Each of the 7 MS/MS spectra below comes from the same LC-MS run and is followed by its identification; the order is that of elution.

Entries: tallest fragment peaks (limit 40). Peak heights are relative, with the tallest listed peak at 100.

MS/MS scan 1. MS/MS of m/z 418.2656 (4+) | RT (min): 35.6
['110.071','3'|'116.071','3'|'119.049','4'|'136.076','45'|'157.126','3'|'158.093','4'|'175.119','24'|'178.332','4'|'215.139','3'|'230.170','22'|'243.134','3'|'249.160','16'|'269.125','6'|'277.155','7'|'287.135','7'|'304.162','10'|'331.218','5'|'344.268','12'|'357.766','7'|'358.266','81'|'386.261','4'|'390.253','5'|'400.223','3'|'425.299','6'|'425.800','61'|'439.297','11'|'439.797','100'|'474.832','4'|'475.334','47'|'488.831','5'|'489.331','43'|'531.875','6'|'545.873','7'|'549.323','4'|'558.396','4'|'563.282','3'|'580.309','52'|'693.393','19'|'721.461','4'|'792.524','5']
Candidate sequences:
1. (+229.16)-KK(+229.16)YVIYIER (confidence 0.90)
Mods: a TMT 6/10/11-plex tag on the N-terminus and a TMT 6/10/11-plex tag on K2
Error: +0.0 ppm
Bonds covered: 6 of 8
Precursor neutral mass: 1669.033 Da
Peak identities: 136.076 -> Y immonium, 158.093 -> y1-NH3, 175.119 -> y1, 215.139 -> IE-CO internal, 230.170 -> whole tag, 243.134 -> IE internal, 249.160 -> IY-CO internal, 277.155 -> IY internal, 287.135 -> y2-NH3, 304.162 -> y2, 358.266 -> b1, 400.223 -> y3-NH3, 439.797 -> b3++, 489.331 -> b4++, 545.873 -> b5++, 563.282 -> y4-NH3, 580.309 -> y4, 693.393 -> y5

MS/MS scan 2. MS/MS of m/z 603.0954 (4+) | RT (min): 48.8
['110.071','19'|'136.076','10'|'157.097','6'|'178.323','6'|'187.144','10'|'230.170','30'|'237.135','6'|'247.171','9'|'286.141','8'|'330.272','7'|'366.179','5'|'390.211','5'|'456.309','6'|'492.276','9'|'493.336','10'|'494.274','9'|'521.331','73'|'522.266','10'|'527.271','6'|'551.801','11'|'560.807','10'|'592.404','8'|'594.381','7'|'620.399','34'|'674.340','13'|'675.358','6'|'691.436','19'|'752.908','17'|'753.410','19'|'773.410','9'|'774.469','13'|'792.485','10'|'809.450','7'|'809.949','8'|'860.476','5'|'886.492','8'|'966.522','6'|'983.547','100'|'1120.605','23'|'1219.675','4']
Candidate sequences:
1. K(+229.16)YVATLGVEVHPLVFHTNR (confidence 0.99)
Mods: a TMT 6/10/11-plex tag on K1
Error: -0.3 ppm
Bonds covered: 13 of 18
Protein match: GTP-binding nuclear protein Ran (RAN, P62826)
Precursor neutral mass: 2408.352 Da
Peak identities: 110.071 -> H immonium, 136.076 -> Y immonium, 157.097 -> GV internal, 230.170 -> whole tag, 237.135 -> VH internal, 286.141 -> GVE internal, 330.272 -> a1, 366.179 -> EVH internal, 390.211 -> y3, 492.276 -> y8++, 493.336 -> a2, 521.331 -> b2, 527.271 -> y4, 551.801 -> y9-H2O++, 560.807 -> y9++, 592.404 -> a3, 620.399 -> b3, 674.340 -> y5, 691.436 -> b4, 752.908 -> y13++, 753.410 -> y13++ isotope, 773.410 -> y6, 774.469 -> b5-H2O, 792.485 -> b5, 809.450 -> y14++, 809.949 -> y14++ isotope, 886.492 -> y7, 966.522 -> y8-NH3, 983.547 -> y8, 1120.605 -> y9, 1219.675 -> y10

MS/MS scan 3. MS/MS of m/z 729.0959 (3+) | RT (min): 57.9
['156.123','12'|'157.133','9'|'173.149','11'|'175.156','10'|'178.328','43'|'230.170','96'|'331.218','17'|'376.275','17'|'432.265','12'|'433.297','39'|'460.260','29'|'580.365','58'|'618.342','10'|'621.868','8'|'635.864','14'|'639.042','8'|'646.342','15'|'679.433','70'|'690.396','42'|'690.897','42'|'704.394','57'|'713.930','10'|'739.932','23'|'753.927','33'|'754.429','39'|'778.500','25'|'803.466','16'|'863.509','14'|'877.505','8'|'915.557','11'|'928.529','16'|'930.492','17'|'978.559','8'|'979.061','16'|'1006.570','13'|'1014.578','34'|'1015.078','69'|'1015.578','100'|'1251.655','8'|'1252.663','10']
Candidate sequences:
1. (+229.16)-TEWLD(-18.01)GK(+229.16)HVVFGK(+229.16) (confidence 0.85)
Mods: a TMT 6/10/11-plex tag on the N-terminus, dehydration on D5, a TMT 6/10/11-plex tag on K7 and a TMT 6/10/11-plex tag on K13
Error: -0.2 ppm
Bonds covered: 10 of 12
Protein match: Peptidyl-prolyl cis-trans isomerase A (PPIA, P62937)
Precursor neutral mass: 2184.266 Da
Peak identities: 230.170 -> whole tag, 331.218 -> b1, 376.275 -> y1, 432.265 -> a2, 433.297 -> y2, 460.260 -> b2, 580.365 -> y3, 618.342 -> a3, 635.864 -> b7++, 646.342 -> b3, 679.433 -> y4, 704.394 -> b8++, 713.930 -> y9++, 753.927 -> b9++, 754.429 -> b9++ isotope, 778.500 -> y5, 803.466 -> b10++, 863.509 -> y11++, 915.557 -> y6

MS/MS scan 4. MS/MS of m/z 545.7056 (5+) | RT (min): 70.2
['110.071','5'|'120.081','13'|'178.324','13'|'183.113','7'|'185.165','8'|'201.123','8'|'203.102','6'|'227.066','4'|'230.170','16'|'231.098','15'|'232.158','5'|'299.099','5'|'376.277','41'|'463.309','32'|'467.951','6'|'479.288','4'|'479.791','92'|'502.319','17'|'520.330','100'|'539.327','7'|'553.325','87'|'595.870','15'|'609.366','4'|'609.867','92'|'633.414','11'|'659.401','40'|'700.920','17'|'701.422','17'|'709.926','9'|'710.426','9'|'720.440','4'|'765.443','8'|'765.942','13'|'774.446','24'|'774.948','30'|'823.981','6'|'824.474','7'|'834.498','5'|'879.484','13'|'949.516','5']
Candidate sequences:
1. (+229.16)-QK(+229.16)GADFLVTEVEN(+0.98)GGSLGSK(+229.16) (confidence 0.95)
Mods: a TMT 6/10/11-plex tag on the N-terminus, a TMT 6/10/11-plex tag on K2, deamidation on N13 and a TMT 6/10/11-plex tag on K20
Error: -1.2 ppm
Bonds covered: 14 of 19
Protein match: Pyruvate kinase PKM (PKM, P14618)
Precursor neutral mass: 2723.492 Da
Peak identities: 120.081 -> F immonium, 183.113 -> VT-H2O internal, 201.123 -> VT internal, 203.102 -> TE-CO internal, 230.170 -> whole tag, 231.098 -> TE internal, 232.158 -> y2++, 376.277 -> y1, 463.309 -> y2, 479.791 -> b5++, 502.319 -> y3-H2O, 520.330 -> y3, 553.325 -> b6++, 609.867 -> b7++, 633.414 -> y4, 659.401 -> b8++, 700.920 -> b9-H2O++, 701.422 -> b9-H2O++ isotope, 709.926 -> b9++, 710.426 -> b9++ isotope, 720.440 -> y5, 765.443 -> b10-H2O++, 765.942 -> b10-H2O++ isotope, 774.446 -> b10++, 774.948 -> b10++ isotope, 823.981 -> b11++, 834.498 -> y7, 949.516 -> y8

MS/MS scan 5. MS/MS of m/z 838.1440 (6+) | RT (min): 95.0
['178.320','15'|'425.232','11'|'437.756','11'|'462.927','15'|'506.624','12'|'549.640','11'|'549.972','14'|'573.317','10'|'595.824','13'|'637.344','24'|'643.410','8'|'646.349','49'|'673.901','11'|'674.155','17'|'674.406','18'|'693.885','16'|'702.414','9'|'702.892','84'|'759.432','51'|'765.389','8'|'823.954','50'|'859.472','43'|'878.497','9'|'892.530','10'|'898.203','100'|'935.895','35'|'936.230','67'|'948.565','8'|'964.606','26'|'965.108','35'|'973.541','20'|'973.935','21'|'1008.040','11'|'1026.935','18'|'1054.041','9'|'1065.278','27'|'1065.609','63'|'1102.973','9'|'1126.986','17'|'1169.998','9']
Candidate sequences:
1. (+229.16)-K(+229.16)DGN(+0.98)ASGTTLLEALDC(+57.02)ILPPTRPTDK(+229.16)PLRLPLQDVYK(+229.16) (confidence 0.85)
Mods: a TMT 6/10/11-plex tag on the N-terminus, a TMT 6/10/11-plex tag on K1, deamidation on N4, carbamidomethylation on C16, a TMT 6/10/11-plex tag on K26 and a TMT 6/10/11-plex tag on K37
Error: -0.7 ppm
Bonds covered: 12 of 36
Precursor neutral mass: 5022.820 Da
Peak identities: 437.756 -> b4++, 595.824 -> b8++, 637.344 -> b9-H2O++, 643.410 -> y12+++, 646.349 -> b9++, 693.885 -> b10-H2O++, 702.892 -> b10++, 759.432 -> b11++, 823.954 -> b12++, 859.472 -> b13++, 898.203 -> y19+++, 935.895 -> y20+++, 936.230 -> y20+++ isotope, 964.606 -> y12++, 965.108 -> y12++ isotope, 1026.935 -> y22+++, 1065.278 -> y23+++, 1065.609 -> y23+++ isotope, 1102.973 -> y24+++

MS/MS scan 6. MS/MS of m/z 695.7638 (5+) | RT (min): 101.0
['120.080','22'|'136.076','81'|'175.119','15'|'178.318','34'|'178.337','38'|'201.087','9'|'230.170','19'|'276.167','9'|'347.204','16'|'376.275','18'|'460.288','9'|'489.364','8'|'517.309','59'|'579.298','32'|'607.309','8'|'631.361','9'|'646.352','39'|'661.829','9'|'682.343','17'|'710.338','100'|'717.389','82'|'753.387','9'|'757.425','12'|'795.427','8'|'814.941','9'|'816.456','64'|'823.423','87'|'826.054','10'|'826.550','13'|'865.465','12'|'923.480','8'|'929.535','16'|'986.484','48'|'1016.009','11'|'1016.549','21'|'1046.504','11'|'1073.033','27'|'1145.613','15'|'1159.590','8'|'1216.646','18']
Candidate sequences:
1. (+229.16)-EYGMIYLGK(+229.16)DTN(+0.98)GENIAESLVAEGLATR picked at isotope +1 (confidence 0.85)
Mods: a TMT 6/10/11-plex tag on the N-terminus, a TMT 6/10/11-plex tag on K9 and deamidation on N12
Bonds covered: 20 of 27
Protein match: Staphylococcal nuclease domain-containing protein 1 (SND1, Q7KZF4)
Precursor neutral mass: 3473.783 Da (M+1 peak)
Peak identities: 136.076 -> Y immonium, 175.119 -> y1, 201.087 -> AE internal, 230.170 -> whole tag, 276.167 -> y2, 347.204 -> y3, 460.288 -> y4, 517.309 -> y5, 579.298 -> b3, 631.361 -> GK(+229.16)DT internal, 646.352 -> y6, 682.343 -> a4, 710.338 -> b4, 717.389 -> y7, 757.425 -> b9++, 795.427 -> a5, 814.941 -> b10++, 816.456 -> y8, 823.423 -> b5, 865.465 -> b11++, 929.535 -> y9, 986.484 -> b6, 1016.009 -> b14++, 1073.033 -> b15++, 1145.613 -> y11, 1216.646 -> y12

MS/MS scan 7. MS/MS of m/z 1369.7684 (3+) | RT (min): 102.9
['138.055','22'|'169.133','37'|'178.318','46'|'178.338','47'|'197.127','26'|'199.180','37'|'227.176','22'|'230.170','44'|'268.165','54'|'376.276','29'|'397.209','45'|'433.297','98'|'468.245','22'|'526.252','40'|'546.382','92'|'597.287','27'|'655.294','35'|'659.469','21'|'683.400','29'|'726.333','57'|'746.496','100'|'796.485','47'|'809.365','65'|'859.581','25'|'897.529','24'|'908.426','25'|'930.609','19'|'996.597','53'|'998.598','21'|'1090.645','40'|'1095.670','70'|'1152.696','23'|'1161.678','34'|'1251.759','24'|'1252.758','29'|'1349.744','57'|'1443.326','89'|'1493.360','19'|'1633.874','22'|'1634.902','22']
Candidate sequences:
1. LIAPVAEEEATVPNNK(+229.16)ITVVGVGQVGMAC(+57.02)AISILGK(+229.16) (confidence 0.90)
Mods: a TMT 6/10/11-plex tag on K16, carbamidomethylation on C29 and a TMT 6/10/11-plex tag on K36
Error: -1.3 ppm
Bonds covered: 12 of 35
Protein match: L-lactate dehydrogenase B chain (LDHB, P07195)
Precursor neutral mass: 4106.283 Da
Peak identities: 199.180 -> a2, 227.176 -> b2, 230.170 -> whole tag, 268.165 -> APV internal, 376.276 -> y1, 397.209 -> PVAE internal, 433.297 -> y2, 526.252 -> PVAEE internal, 546.382 -> y3, 655.294 -> PVAEEE internal, 659.469 -> y4, 683.400 -> PNNK(+229.16) internal, 746.496 -> y5, 796.485 -> PNNK(+229.16)I internal, 859.581 -> y6, 897.529 -> PNNK(+229.16)IT internal, 930.609 -> y7, 1090.645 -> y8, 1161.678 -> y9, 1349.744 -> y11, 1633.874 -> y14

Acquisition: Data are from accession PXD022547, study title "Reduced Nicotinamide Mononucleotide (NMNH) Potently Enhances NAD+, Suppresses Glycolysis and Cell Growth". Taxon: Homo sapiens. Sample conditions: material: cultured cells. Digest: trypsin. MS/MS on Orbitrap Fusion Lumos, fragmentation by HCD.